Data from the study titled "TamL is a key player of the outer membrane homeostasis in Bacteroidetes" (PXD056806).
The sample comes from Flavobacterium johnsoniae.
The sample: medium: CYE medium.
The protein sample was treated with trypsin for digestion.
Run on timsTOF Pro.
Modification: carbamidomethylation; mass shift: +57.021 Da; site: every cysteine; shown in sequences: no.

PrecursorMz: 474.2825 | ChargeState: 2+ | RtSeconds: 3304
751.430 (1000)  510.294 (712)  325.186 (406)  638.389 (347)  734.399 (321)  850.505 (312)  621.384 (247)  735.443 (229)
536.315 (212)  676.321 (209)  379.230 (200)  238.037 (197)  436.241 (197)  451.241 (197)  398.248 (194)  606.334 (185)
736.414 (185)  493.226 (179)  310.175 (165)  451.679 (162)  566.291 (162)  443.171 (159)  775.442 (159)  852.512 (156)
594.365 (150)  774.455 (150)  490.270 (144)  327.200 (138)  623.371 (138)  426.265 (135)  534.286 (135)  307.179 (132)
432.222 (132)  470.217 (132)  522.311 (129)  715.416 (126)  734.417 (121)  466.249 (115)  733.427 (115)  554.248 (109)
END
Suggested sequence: PVQITVYK, almost certain
Modifications: none; Theoretical neutral mass: 946.5488 Da; Precursor mass error: +1.8 ppm; Intensity explained: 40%; Backbone bonds with an ion: 5 of 7; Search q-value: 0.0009; Protein: Large ribosomal subunit protein uL11 (rplK, A5FIK2); Position in protein: 55-62; Protein's organism: Flavobacterium johnsoniae; Precursor neutral mass: 946.550 Da
Annotation: {"b3-H2O": 307.179, "y2": 310.175, "b3": 325.186, "y4": 510.294, "y5": 623.371, "b6": 638.389, "y6-H2O": 733.427, "y6-NH3": 734.417, "y6": 751.430, "y7": 850.505}